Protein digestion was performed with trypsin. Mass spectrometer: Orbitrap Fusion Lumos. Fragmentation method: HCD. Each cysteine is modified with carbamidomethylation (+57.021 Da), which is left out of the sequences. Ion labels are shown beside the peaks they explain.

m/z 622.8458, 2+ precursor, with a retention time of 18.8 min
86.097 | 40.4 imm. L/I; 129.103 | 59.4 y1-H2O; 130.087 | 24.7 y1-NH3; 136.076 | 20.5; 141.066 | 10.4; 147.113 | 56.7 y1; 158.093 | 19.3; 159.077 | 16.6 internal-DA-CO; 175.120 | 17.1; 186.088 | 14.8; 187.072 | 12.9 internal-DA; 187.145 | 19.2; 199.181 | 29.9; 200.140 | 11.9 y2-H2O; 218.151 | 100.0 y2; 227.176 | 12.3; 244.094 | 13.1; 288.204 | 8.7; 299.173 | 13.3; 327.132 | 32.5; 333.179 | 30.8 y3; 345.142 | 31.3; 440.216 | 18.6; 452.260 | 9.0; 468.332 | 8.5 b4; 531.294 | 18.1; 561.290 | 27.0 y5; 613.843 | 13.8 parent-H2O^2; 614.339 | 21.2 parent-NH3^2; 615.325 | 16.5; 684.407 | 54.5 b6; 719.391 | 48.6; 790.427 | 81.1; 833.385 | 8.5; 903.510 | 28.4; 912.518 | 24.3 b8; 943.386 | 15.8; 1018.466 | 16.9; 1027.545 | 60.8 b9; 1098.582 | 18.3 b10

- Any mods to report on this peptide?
  No modifications to list.

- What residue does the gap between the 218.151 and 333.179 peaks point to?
  The gap is 115.028, which matches aspartate (D), residue mass 115.027.

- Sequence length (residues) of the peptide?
  11 amino acid residues.

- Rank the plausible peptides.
  RIVVTDIDDAK
Confidence in the match: 0.99
Close rivals: -